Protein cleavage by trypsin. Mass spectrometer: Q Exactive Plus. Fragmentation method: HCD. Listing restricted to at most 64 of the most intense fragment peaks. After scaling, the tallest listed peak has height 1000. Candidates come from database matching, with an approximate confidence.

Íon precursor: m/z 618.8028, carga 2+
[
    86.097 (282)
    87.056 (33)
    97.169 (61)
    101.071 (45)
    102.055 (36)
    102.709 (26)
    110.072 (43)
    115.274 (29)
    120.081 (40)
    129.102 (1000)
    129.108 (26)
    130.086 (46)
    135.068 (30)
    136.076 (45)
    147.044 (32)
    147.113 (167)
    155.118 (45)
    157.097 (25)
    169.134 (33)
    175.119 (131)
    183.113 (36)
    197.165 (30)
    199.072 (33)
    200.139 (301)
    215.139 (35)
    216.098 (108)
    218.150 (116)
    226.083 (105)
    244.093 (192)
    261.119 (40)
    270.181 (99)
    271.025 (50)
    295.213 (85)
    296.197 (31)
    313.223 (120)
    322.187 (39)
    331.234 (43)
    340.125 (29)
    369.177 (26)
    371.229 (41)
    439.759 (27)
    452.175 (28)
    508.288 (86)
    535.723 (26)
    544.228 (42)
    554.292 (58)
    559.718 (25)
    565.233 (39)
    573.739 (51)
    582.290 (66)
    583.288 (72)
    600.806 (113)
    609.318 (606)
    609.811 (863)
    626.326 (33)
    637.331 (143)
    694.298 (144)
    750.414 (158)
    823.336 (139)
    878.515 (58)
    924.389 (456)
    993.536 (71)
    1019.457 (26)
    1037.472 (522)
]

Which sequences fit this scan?
AKLTEGC[Nethylmaleimide]SFR (0.99)

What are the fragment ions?
imm(L/I) 86.097, imm(E) 102.055, imm(F) 120.081, y1 175.119, b2-NH3 183.113, b2 200.139, int. LT 215.139, b3-H2O 295.213, b3-NH3 296.197, b3 313.223, y2 322.187, y9^2+ 583.288, y5 694.298, y6 823.336, y7 924.389, y8-H2O 1019.457, y8 1037.472
Likely also present: QNDKLESVFR (2+), giving y4 508.288, y5 637.331, y6 750.414, y7 878.515, y8 993.536